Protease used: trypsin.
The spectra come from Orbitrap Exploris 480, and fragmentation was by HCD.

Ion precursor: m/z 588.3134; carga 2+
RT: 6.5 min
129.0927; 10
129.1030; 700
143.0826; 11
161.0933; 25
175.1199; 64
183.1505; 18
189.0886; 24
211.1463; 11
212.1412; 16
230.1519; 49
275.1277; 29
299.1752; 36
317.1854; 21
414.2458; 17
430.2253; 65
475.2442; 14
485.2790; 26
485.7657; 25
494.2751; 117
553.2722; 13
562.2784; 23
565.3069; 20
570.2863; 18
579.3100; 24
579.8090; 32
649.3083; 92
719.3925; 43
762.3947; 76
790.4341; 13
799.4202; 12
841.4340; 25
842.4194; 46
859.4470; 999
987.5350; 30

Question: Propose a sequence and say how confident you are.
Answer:
1. STKPLSSYHR	high

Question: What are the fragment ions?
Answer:
m/z 175.1199: y1 +R
m/z 475.2442: y3 +YH
m/z 562.2784: y4 +S
m/z 649.3083: y5 +S
m/z 762.3947: y6 +L
m/z 859.4470: y7 +P
m/z 430.2253: y7(2+)
m/z 987.5350: y8 +K
m/z 494.2751: y8(2+)
m/z 189.0886: b2 +ST
m/z 317.1854: b3 +K
m/z 841.4340: y7-18
m/z 842.4194: y7-17
m/z 485.7657: y8-17(2+)
m/z 299.1752: b3-18
m/z 161.0933: a2
m/z 579.3100: p-18(2+)
m/z 183.1505: int. PL-28
m/z 211.1463: int. PL
m/z 212.1412: int. TK-18
m/z 230.1519: int. TK
m/z 579.8090: p-18(2+)+i

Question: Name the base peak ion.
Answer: The peak at m/z 859.4470 is assigned to y7, which represents the last 7 residues (PLSSYHR), charge 1+.